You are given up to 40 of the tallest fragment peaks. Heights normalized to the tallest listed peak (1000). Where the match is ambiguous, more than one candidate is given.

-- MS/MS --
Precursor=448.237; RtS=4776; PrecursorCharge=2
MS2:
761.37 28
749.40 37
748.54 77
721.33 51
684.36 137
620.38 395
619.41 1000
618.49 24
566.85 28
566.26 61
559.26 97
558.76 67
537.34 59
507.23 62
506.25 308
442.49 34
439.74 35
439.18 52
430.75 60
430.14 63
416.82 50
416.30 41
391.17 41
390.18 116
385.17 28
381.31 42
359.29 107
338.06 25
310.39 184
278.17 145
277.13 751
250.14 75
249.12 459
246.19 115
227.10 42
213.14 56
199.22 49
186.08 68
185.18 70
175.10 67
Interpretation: FEIM[Oxidation]LAR
Confidence: confident, 99%
Elemental formula: C40H66N10O11S; Theoretical neutral mass: 894.4633 Da; Intensity explained: 74%; Cleavages seen: 6 of 6; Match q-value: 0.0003; Protein match: Ribosomal protein L14e domain-containing protein (AB1Y20_003749, A0AB34J7U6); Protein positions: 122-128; Stretches of unproven order: none
Fragment ions:
175.10,y1
246.19,y2
359.29,y3
506.25,y4
619.41,y5
310.39,y5^2
748.54,y6
277.13,b2
390.18,b3
537.34,b4
721.33,b6
249.12,a2
391.17,b3 isotope
507.23,y4 isotope
620.38,y5 isotope
749.40,y6 isotope

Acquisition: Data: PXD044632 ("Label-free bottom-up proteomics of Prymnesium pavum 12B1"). Organism of origin: Prymnesium parvum. Sample conditions: strain: 12B1; material: lyophilized cell pellet; extract: tryptic peptides (urea/SDS lysate). Peptides were generated by digestion with trypsin. Peptides were fragmented with CID and the spectra were recorded on Orbitrap Fusion. Fragment m/z values are accurate only to about 0.5.